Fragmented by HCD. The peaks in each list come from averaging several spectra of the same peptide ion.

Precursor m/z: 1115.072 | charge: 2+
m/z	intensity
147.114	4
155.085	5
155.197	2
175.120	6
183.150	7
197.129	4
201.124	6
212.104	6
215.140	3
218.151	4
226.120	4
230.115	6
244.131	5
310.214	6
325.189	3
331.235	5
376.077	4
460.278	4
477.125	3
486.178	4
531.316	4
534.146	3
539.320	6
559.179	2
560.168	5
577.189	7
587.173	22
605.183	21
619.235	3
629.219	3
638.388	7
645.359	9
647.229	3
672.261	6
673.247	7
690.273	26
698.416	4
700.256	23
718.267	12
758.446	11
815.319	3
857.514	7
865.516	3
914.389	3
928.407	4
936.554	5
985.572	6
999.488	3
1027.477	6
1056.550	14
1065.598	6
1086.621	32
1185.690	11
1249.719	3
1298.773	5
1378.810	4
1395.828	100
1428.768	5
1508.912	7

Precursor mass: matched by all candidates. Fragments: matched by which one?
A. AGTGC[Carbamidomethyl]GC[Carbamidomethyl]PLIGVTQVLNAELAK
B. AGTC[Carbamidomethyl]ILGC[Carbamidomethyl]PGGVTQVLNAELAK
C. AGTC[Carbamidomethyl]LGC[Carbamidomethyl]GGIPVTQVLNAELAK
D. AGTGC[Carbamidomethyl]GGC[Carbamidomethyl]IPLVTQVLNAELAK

Candidate D. Matched b and y ions per candidate: 12 for A, 12 for B, 14 for C and 16 for D.

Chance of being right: 0.99
Fragment ions: 147.114 [y1], 201.124 [y2-NH3], 212.104 [b3-H2O], 218.151 [y2], 230.115 [b3], 310.214 [internal PLV], 331.235 [y3], 460.278 [y4], 486.178 [b6-H2O], 531.316 [y5], 539.320 [internal PLVTQ], 638.388 [internal PLVTQV], 645.359 [y6], 698.416 [y13++], 758.446 [y7], 857.514 [y8], 985.572 [y9], 1086.621 [y10], 1185.690 [y11], 1298.773 [y12], 1378.810 [y13-NH3], 1395.828 [y13], 1508.912 [y14]